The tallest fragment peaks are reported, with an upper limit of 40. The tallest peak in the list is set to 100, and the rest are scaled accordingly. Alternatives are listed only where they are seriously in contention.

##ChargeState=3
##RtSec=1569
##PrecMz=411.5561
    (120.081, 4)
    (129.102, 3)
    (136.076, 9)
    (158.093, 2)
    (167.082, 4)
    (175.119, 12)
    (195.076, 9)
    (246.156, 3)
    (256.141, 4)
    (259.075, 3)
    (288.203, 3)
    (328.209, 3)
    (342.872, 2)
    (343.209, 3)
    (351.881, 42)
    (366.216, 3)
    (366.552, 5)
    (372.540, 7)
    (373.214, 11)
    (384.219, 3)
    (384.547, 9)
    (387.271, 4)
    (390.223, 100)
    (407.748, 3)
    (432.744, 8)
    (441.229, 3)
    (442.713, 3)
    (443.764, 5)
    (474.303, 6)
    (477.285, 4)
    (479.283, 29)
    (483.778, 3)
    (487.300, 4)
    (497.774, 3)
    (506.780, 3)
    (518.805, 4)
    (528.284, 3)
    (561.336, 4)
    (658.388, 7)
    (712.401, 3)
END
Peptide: DM[Oxidation]RRPSSVLR
Match confidence: 0.90
PTMs: oxidation on M2
Molecular formula: C49H89N19O16S
Calculated monoisotopic mass: 1231.6455 Da
Bond coverage: 8 of 9
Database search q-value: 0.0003
Precursor neutral mass: 1231.646 Da
Explained peaks: y(1)-NH3 (158.09), y(1) (175.12), y(2) (288.20), y(9) 3+ (373.21), y(3) (387.27), p-CH4SO 3+ (390.22), y(7) 2+ (407.75), y(4) (474.30), y(8)-NH3 2+ (477.29), y(5) (561.34), y(6) (658.39)

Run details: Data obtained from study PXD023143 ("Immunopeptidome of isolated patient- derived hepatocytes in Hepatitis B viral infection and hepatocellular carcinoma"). The sample was taken from Homo sapiens. Which protease was used? None; the peptides were measured undigested. Acquired on Orbitrap Fusion Lumos with HCD.